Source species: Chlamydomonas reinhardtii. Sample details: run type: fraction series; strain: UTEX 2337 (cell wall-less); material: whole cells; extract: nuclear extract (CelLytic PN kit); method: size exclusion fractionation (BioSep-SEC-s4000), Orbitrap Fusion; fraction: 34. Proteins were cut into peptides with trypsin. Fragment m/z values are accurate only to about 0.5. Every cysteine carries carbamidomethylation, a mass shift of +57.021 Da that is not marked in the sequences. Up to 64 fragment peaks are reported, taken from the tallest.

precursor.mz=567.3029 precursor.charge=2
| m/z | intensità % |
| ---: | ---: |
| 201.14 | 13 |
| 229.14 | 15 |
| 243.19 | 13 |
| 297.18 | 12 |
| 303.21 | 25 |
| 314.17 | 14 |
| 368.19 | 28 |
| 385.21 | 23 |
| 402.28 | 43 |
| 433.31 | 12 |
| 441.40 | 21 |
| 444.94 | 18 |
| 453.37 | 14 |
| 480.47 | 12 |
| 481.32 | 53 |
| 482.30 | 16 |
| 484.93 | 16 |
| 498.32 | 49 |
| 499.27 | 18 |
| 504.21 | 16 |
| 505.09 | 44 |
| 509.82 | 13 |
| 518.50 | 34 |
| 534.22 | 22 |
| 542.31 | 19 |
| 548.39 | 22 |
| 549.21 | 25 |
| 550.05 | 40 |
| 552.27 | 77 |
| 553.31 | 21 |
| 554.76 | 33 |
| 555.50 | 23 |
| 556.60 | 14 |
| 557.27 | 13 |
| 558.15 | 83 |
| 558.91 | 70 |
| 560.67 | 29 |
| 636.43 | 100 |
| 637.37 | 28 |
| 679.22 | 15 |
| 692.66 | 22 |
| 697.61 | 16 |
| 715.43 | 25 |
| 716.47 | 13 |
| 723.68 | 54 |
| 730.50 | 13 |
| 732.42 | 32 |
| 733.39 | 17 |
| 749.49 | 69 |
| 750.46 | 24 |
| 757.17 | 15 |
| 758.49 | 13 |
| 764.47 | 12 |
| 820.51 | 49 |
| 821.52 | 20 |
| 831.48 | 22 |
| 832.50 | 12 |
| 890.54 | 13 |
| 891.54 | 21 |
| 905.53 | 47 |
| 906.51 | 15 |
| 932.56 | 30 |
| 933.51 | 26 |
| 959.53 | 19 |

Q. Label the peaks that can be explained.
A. b3 = 243.19, b4-NH3 = 297.18, y2 = 303.21, b4 = 314.17, b5-NH3 = 368.19, b5 = 385.21, y3 = 402.28, b6 = 498.32, b6 iso1 = 499.27, b7-NH3 = 552.27, b7-NH3 iso1 = 553.31, p-H2O^2 = 558.15, y5 = 636.43, y5 iso1 = 637.37, b8 = 732.42, b8 iso1 = 733.39, y6 = 749.49, y6 iso1 = 750.46, y7 = 820.51, y7 iso1 = 821.52, b9 = 831.48, b9 iso1 = 832.50, y8 = 891.54, b10 = 959.53

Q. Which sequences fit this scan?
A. GNAAALAYVQR - firm

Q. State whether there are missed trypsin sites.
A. No missed cleavages.